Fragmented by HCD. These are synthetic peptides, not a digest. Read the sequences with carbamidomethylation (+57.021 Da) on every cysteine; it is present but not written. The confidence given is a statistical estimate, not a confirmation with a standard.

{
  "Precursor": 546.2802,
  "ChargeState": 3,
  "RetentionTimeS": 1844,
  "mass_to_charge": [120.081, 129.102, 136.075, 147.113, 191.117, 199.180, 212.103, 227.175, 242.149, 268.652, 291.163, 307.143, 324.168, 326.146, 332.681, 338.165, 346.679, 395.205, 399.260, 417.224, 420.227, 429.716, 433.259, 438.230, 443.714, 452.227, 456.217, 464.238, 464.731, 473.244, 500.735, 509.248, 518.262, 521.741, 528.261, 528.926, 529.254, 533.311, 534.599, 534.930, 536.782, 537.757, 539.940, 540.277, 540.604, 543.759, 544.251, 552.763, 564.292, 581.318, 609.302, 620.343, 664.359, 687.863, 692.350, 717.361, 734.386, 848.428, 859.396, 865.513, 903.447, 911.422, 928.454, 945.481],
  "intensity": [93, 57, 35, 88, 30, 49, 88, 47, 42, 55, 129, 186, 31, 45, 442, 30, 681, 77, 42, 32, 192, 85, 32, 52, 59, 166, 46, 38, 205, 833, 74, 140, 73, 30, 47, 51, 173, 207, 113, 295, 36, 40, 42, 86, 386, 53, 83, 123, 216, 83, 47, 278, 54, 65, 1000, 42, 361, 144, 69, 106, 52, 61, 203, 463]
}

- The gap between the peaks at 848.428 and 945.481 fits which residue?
  For a gap of 97.053, the match is proline (P), with residue mass 97.053.

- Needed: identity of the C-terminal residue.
  That is lysine (K).

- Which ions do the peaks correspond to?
  147.11: y1 +K
307.14: y2 +C
420.23: y3 +I
533.31: y4 +L
620.34: y5 +S
734.39: y6 +N
848.43: y7 +N
945.48: y8 +P
473.24: y8²⁺
417.22: b3 +PRY
564.29: b4 +F
692.35: b5 +Q
346.68: b5²⁺
395.21: b6²⁺ +P
903.45: b7 +N
452.23: b7²⁺
509.25: b8²⁺ +N
552.76: b9²⁺ +S
609.30: b10²⁺ +L
129.10: y1-H2O
717.36: y6-NH3
928.45: y8-NH3
464.24: y8-H2O²⁺
464.73: y8-NH3²⁺
338.17: b5-NH3²⁺
443.71: b7-NH3²⁺
500.74: b8-NH3²⁺
543.76: b9-H2O²⁺
544.25: b9-NH3²⁺
664.36: a5
540.28: precursor-H2O³⁺
540.60: precursor-NH3³⁺
199.18: internal LI-CO
212.10: internal PN
227.18: internal LI
326.15: internal PNN
120.08: immonium F
136.08: immonium Y

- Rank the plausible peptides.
  PRYFQPNNSLICK
P(correct): 99%
Other candidates: -

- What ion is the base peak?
  The peak at m/z 692.350 comes from b5, that is, the first 5 residues (PRYFQ), charge 1+.

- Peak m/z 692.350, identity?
  The ion at m/z 692.350 is b5, corresponding to the first 5 residues (PRYFQ), charge 1+.

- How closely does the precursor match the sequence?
  A theoretical m/z of 546.2803 puts the error at -0.2 ppm.

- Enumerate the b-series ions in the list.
  b3, b4, b5, b6, b7, b8, b9 and b10.